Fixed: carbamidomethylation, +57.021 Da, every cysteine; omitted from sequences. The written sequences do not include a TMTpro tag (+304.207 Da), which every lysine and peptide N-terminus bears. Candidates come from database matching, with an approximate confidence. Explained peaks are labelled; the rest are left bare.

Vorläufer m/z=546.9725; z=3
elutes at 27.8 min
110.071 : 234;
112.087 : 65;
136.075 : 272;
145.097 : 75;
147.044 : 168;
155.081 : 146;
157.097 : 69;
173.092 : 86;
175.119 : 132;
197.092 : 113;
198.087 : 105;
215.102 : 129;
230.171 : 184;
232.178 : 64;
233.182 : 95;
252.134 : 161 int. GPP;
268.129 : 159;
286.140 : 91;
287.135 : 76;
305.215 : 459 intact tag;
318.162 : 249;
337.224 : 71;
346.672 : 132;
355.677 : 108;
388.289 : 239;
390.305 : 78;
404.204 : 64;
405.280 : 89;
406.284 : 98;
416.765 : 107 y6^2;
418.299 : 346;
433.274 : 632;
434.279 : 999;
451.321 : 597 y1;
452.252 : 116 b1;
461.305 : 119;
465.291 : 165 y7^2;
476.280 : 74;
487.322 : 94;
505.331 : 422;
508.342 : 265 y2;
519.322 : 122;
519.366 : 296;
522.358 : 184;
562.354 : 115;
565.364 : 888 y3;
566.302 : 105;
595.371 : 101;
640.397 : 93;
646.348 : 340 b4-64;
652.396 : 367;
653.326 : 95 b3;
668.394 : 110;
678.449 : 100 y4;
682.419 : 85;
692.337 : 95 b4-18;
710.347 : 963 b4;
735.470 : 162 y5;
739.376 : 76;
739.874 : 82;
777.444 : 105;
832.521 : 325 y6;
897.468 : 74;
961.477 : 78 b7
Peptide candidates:
1) M(ox)NSGPPGLGGK - 90%
Formula: C58[13C]14H121N15[15N]4O21S | Theoretical neutral mass: 1637.9056 Da | Cleavages seen: 9 of 10 | Source protein: Ribosome biogenesis regulatory protein homolog (RRS1, Q15050) | Order taken from the database: N2-S3

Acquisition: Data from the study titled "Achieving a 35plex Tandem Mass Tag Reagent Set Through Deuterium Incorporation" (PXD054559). Organism(s): Homo sapiens. Sample details: material: cells. The digesting enzyme was trypsin. Method used for fragmentation: HCD.